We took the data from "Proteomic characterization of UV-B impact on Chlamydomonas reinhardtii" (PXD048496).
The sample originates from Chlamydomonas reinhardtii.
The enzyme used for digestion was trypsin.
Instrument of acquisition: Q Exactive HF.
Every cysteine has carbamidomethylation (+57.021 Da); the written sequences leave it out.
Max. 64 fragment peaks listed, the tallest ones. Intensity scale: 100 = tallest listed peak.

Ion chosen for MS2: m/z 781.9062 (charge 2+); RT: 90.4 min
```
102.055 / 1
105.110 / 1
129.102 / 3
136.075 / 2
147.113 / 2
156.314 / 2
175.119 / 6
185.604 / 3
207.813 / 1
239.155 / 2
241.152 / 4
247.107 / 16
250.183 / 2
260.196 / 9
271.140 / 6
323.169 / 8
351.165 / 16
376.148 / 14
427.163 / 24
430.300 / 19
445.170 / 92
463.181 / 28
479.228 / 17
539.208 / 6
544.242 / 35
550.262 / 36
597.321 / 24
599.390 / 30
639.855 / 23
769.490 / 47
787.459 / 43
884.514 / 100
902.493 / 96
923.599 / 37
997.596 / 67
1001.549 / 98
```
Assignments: y1 (147.11), y2 (260.20), y4 (430.30), y8 (787.46), y9 (902.49), y10 (1001.55), b2 (247.11), b3 (376.15), b4 (463.18), y1-H2O (129.10), b4-H2O (445.17), b5-H2O (544.24), int AQA (271.14), E immonium (102.06)
Sequence: [Formyl]-FAESVVDGTAQAVLK - 0.90
Calculated monoisotopic mass: 1561.7988 Da
Precursor mass error: -0.6 ppm
Matched intensity: 50%
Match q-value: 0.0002
Organism: Chlamydomonas reinhardtii
Observed mass: 1561.798 Da
Order taken from the database: F1-A2, G8-Q11, A12-V13